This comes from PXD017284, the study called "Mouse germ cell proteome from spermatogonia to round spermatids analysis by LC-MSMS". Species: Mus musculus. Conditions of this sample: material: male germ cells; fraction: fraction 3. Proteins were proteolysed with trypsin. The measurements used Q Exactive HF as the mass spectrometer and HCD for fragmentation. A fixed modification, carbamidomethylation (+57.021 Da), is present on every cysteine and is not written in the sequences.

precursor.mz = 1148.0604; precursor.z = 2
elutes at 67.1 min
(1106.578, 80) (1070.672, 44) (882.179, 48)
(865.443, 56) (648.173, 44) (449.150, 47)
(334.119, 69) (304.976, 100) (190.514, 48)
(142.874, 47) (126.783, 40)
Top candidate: M(+15.99)WDLNSNQAIQIAQHDAPVK, toss-up, 60% / something unlisted, toss-up, 40%
Peak assignments:
(1106.578, 80)[y10] (1070.672, 44)[n/a] (882.179, 48)[n/a]
(865.443, 56)[y8] (648.173, 44)[n/a] (449.150, 47)[b3]
(334.119, 69)[b2] (304.976, 100)[n/a] (190.514, 48)[n/a]
(142.874, 47)[n/a] (126.783, 40)[n/a]